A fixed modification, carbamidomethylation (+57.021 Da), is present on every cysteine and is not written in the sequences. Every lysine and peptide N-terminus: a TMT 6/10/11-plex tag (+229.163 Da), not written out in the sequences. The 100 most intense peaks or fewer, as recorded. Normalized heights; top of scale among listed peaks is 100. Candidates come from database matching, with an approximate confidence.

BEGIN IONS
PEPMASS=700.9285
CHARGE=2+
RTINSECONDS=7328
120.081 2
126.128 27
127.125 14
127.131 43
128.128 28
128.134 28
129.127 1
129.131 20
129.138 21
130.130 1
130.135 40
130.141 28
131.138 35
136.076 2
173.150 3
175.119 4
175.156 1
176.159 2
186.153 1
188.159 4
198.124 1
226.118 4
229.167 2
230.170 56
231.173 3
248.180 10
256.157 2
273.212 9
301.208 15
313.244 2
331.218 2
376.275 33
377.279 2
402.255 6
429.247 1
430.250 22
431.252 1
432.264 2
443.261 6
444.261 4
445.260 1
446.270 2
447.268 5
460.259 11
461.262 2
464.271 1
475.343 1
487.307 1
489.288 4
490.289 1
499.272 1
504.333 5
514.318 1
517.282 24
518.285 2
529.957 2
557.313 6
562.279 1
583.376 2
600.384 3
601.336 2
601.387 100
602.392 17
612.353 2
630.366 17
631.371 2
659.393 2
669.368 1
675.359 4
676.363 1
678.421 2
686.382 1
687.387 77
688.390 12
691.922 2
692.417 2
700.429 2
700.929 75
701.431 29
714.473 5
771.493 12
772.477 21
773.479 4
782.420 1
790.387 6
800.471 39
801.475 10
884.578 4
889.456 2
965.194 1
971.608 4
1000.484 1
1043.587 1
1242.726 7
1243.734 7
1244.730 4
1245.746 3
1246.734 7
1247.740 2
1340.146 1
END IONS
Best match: AESLGIPQK (0.99)
Modified residues: only the fixed ones
Error: -1.2 ppm
Backbone bonds with an ion: 8 of 8
From protein: Phosphatidylinositol 3,4,5-trisphosphate 5-phosphatase 1 (INPP5D, Q92835)
Position in protein: 305-313
Observed mass: 1399.842 Da
Stretches of unproven order: none
Assigned peaks:
376.275 y(1)
504.333 y(2)
601.387 y(3)
714.473 y(4)
771.493 y(5)
884.578 y(6)
971.608 y(7)
301.208 b(1)
430.250 b(2)
517.282 b(3)
630.366 b(4)
687.387 b(5)
800.471 b(6)
487.307 y(2)-NH3
583.376 y(3)-H2O
499.272 b(3)-H2O
612.353 b(4)-H2O
273.212 a(1)
402.255 a(2)
489.288 a(3)
659.393 a(5)
772.477 a(6)
691.922 parent-H2O++
692.417 parent-NH3++
700.929 parent++
198.124 PQ-CO internal
226.118 PQ internal
230.170 intact tag
126.128 tag reporter
127.125 tag reporter
127.131 tag reporter
128.128 tag reporter
128.134 tag reporter
129.127 tag reporter
129.131 tag reporter
129.138 tag reporter
130.130 tag reporter
130.135 tag reporter
130.141 tag reporter
131.138 tag reporter
231.173 intact tag M+1
377.279 y(1) M+1
431.252 b(2) M+1
490.289 a(3) M+1
518.285 b(3) M+1
602.392 y(3) M+1
631.371 b(4) M+1
688.390 b(5) M+1
701.431 parent++ M+1
773.479 a(6) M+1
801.475 b(6) M+1

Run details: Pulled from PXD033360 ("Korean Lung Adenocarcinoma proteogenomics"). The sample was obtained from Homo sapiens. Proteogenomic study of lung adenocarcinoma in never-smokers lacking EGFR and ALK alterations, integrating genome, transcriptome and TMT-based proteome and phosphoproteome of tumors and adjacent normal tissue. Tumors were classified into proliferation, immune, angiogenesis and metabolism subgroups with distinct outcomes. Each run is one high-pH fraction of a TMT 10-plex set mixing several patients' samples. Sample conditions: material: lung tissue; clinical group: never-smoker lung adenocarcinoma without EGFR or ALK alteration; extract: tryptic peptides, high-pH reversed-phase fraction, global proteome; fraction: 5. Proteins were subjected to digestion with trypsin. MS2 spectra: HCD, acquired on Q Exactive.